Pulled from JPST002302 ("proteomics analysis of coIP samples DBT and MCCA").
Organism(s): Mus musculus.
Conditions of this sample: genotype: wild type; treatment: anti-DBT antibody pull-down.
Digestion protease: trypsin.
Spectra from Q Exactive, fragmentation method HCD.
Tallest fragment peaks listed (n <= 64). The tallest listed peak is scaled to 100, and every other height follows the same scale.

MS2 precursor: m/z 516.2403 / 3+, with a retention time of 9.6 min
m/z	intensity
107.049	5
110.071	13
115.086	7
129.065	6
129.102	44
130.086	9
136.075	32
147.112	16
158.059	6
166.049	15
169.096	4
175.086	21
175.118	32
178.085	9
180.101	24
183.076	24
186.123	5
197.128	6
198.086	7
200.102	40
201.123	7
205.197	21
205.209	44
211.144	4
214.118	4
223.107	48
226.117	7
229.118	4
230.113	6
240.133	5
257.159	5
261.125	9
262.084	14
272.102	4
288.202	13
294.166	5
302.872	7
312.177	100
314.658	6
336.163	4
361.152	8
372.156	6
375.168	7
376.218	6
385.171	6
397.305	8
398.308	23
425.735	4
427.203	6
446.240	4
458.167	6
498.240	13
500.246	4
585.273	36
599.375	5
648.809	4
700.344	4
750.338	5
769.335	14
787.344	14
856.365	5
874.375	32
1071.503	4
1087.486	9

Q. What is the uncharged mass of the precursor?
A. Neutral mass = 3 × (m/z − 1.00728) = 1545.699 Da.

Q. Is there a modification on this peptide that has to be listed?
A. The answer is yes: oxidation on M4 and oxidation on W8.

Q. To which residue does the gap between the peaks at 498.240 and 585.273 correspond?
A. Gap of 87.033 observed, consistent with residue mass 87.032 for serine (S).

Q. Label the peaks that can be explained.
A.
* 175.118 = y1
* 312.177 = y2
* 427.203 = y3
* 498.240 = y4
* 585.273 = y5
* 787.344 = y6
* 874.375 = y7
* 1087.486 = y9
* 200.102 = b2
* 294.166 = y2-H2O
* 769.335 = y6-H2O
* 385.171 = y6-H2O^2
* 856.365 = y7-H2O
* 183.076 = b2-NH3
* 361.152 = internal M(+15.99)NV
* 375.168 = internal IM(+15.99)N
* 110.071 = Imm-H

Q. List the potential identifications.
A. AQIM(+15.99)NVSW(+15.99)SADHR, probability 90%

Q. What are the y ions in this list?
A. y1, y2, y3, y4, y5, y6, y7 and y9.

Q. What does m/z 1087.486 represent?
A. Identity of m/z 1087.486: y9 - the last 9 residues (NVSWSADHR), charge 1+.

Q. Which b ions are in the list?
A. b2.

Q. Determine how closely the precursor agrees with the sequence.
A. The calculated m/z equals 516.2404; accordingly, the error equals -0.2 ppm.